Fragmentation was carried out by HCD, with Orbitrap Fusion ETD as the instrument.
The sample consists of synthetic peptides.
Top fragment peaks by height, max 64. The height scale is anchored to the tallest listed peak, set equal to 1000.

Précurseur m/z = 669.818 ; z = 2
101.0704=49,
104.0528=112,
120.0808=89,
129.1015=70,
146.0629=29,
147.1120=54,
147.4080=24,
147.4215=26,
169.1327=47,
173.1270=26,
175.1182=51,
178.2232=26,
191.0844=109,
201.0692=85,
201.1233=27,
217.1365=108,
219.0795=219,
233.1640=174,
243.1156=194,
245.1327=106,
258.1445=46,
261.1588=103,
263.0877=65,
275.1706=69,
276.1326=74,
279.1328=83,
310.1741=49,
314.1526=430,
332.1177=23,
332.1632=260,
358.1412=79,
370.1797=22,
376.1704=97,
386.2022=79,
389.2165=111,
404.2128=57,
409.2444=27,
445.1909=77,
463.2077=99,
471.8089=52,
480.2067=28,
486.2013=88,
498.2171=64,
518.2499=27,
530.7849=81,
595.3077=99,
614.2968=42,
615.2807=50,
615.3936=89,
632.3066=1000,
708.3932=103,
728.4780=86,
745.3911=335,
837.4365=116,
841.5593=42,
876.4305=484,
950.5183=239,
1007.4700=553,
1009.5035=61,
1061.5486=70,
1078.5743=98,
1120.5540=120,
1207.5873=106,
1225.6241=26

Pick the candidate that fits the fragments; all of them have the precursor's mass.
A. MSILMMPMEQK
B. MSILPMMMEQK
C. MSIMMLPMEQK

Best fit: C

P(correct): 99%
Explained peaks: 101.0704 -> Imm-Q; 104.0528 -> Imm-M; 129.1015 -> y1-H2O; 147.1120 -> y1; 173.1270 -> int SI-CO; 191.0844 -> a2; 201.0692 -> b2-H2O; 201.1233 -> int SI; 217.1365 -> int IM-CO; 219.0795 -> b2; 245.1327 -> int IM; 258.1445 -> y2-NH3; 263.0877 -> int MM; 275.1706 -> y2; 314.1526 -> b3-H2O; 332.1632 -> b3; 358.1412 -> int PME; 376.1704 -> int IMM; 386.2022 -> y3-H2O; 404.2128 -> y3; 445.1909 -> b4-H2O; 463.2077 -> b4; 486.2013 -> int PMEQ; 614.2968 -> y5-H2O; 615.2807 -> y5-NH3; 632.3066 -> y5; 745.3911 -> y6; 876.4305 -> y7; 1007.4700 -> y8; 1120.5540 -> y9; 1207.5873 -> y10
Likely interfering peptide: IFQLEIGEVYK [z=2] - 261.1588 -> b2; 310.1741 -> y2; 389.2165 -> b3; 409.2444 -> y3; 595.3077 -> y5; 708.3932 -> y6; 837.4365 -> y7; 950.5183 -> y8; 1078.5743 -> y9